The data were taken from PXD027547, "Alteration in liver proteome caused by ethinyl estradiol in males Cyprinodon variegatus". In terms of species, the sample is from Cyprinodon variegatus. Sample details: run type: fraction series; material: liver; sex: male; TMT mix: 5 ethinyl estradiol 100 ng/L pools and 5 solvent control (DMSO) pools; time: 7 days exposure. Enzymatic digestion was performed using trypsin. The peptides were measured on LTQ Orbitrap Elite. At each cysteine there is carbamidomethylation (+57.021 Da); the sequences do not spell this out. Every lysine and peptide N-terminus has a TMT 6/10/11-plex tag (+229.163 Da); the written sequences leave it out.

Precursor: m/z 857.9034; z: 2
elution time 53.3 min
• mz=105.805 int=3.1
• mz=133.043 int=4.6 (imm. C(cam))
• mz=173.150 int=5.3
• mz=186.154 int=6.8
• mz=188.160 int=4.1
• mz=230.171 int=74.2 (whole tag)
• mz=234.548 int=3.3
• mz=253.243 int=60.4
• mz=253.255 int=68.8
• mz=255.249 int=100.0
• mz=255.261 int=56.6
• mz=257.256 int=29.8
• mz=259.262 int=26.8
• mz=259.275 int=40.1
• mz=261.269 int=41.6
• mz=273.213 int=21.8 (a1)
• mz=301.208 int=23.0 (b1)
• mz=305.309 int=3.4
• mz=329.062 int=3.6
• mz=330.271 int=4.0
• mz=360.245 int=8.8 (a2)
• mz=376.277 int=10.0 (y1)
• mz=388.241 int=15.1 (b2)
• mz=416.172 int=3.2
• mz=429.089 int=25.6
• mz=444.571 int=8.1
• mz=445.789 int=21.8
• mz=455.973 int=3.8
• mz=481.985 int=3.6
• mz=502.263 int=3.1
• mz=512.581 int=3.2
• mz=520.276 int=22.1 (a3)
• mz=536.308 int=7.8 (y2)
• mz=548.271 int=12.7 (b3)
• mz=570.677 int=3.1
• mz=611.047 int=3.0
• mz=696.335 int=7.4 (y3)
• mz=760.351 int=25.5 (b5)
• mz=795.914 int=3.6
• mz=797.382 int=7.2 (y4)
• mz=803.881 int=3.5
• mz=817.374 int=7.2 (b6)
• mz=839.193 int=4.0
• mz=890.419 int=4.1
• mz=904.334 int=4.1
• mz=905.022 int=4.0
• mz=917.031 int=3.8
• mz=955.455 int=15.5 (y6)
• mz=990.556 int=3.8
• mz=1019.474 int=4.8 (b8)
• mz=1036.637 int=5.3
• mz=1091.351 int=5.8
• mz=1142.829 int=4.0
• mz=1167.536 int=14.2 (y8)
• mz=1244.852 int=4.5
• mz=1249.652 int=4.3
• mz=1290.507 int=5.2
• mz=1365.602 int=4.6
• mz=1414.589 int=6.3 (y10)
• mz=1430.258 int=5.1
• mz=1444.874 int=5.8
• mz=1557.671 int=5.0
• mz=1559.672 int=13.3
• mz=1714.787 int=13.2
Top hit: ASCPDGTTCCK
How sure: secure
Mass error: +1.9 ppm
Matched intensity: 31%
Protein: Granulins domain-containing protein (A0A3Q2D378)
Specificity: one end was not made by the enzyme
Stretches of unproven order: P4-D5